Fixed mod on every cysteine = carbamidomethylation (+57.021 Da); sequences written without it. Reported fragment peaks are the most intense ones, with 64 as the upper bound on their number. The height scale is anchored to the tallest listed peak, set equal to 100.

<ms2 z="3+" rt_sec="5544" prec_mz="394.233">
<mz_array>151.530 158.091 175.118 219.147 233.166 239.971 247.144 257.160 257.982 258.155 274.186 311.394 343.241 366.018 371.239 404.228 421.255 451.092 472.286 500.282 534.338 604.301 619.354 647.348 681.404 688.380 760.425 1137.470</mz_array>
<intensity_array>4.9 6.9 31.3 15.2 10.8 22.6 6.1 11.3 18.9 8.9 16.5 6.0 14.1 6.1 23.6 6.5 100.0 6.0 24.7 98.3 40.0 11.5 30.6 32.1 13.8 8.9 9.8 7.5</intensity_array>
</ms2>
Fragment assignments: 158.091 = y1-NH3, 175.118 = y1, 219.147 = internal FV-CO, 247.144 = internal FV, 257.160 = y2-NH3, 258.155 = b2, 274.186 = y2, 343.241 = a3, 371.239 = b3, 404.228 = y3-NH3, 421.255 = y3, 472.286 = a4, 500.282 = b4, 534.338 = y4, 619.354 = a5, 647.348 = b5, 681.404 = y5, 760.425 = b6
Call: RTIEFLFVR - confident
Calculated mass: 1179.6764 Da; Explained intensity: 83%; Backbone bonds with an ion: 7 of 8; Neutral mass: 1179.677 Da; Residues whose order the peaks leave open: R1-T2

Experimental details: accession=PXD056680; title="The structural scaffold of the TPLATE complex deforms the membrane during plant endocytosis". The sample was taken from Arabidopsis thaliana. The study determines the structure and flexibility of the plant TPLATE endocytic complex by integrative structural approaches including crosslinking mass spectrometry. Enzymatic digestion was performed using trypsin.